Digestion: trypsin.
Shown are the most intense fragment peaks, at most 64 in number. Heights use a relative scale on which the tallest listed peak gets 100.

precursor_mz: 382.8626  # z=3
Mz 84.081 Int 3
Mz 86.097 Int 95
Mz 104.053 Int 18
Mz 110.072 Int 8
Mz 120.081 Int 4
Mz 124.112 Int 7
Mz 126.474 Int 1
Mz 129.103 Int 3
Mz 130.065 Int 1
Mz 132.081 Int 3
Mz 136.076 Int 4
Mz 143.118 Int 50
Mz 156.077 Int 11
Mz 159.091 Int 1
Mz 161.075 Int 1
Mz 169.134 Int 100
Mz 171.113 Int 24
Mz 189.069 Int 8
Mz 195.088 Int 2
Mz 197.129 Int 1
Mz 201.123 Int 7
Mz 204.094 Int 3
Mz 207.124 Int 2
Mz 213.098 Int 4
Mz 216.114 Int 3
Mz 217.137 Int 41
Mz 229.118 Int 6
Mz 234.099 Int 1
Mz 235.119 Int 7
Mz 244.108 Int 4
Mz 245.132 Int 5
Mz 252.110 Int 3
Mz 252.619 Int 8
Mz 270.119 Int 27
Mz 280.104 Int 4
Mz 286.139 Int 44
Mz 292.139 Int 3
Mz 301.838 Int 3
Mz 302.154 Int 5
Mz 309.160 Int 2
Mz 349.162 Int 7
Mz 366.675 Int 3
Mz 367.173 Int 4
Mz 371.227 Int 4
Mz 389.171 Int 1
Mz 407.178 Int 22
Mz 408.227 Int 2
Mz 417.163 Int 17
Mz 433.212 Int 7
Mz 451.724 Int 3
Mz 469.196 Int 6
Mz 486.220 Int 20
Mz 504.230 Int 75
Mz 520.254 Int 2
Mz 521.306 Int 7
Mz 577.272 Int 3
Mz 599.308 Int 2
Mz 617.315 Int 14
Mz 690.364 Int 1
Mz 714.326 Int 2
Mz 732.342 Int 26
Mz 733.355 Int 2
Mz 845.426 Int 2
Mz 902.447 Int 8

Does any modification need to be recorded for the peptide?
The answer is no.

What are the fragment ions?
156.077 [y1 +H]; 213.098 [y2 +G]; 270.119 [y3 +G]; 407.178 [y4 +H]; 204.094 [y4++]; 504.230 [y5 +P]; 252.619 [y5++]; 617.315 [y6 +L]; 309.160 [y6++]; 732.342 [y7 +D]; 366.675 [y7++]; 845.426 [y8 +L]; 902.447 [y9 +G]; 451.724 [y9++]; 245.132 [b2 +LM]; 302.154 [b3 +G]; 195.088 [y2-H2O]; 252.110 [y3-H2O]; 389.171 [y4-H2O]; 714.326 [y7-H2O]; 217.137 [a2]; 143.118 [int(GL-CO)]; 161.075 [int(MG-CO)]; 171.113 [int(GL)]; 189.069 [int(MG)]; 201.123 [int(LD-CO)]; 207.124 [int(PH-CO)]; 229.118 [int(LD)]; 235.119 [int(PH)]; 286.139 [int(GLD)]; 292.139 [int(PHG)]; 349.162 [int(PHGG)]; 86.097 [Imm-L/I]; 104.053 [Imm-M]; 110.072 [Imm-H]

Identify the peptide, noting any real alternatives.
LMGLDLPHGGH
Probability: 0.99
Close rivals: none

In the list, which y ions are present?
y1, y2, y3, y4, y5, y6, y7, y8 and y9.

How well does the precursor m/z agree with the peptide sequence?
The computed m/z is 382.8623; the error is therefore +0.7 ppm.